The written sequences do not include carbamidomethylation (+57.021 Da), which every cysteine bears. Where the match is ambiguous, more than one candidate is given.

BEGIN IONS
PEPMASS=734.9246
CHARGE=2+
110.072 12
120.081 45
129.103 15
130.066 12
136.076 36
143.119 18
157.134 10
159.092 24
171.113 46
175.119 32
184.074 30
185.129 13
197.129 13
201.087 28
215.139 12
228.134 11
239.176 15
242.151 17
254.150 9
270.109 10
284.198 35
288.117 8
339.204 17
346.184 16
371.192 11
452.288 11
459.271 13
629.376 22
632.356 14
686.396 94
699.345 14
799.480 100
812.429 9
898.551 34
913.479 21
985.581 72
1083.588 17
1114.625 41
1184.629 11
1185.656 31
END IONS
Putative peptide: LGLAESVIGGLLGNR, 0.99
Molecular formula: C64H113N19O20; Mass error: -4.3 ppm; Explained intensity: 66%; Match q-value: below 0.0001; Organism: Neurospora crassa; Precursor neutral mass: 1467.835 Da
Interpreted peaks: a2 143.119, int LA-CO 157.134, b2 171.113, y1 175.119, int LA 185.129, int AE 201.087, int IGG 228.134, int GLA 242.151, int AES-H2O 270.109, b3 284.198, int AES 288.117, y3 346.184, int GLAE 371.192, y4 459.271, y6 629.376, y7 686.396, y8 799.480, y9 898.551, y10 985.581, y11 1114.625, y12 1185.656

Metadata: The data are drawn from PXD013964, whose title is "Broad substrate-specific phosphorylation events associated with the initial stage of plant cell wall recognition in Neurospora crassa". This one is from Neurospora crassa. Sample details: strain: FGSC 2489; genotype: wild type; medium: Vogel's salts, pre-grown on 2% sucrose; treatment: cellobiose; dose: 0.5%; time: 2 minute. The protease used was trypsin. Acquired on Q Exactive.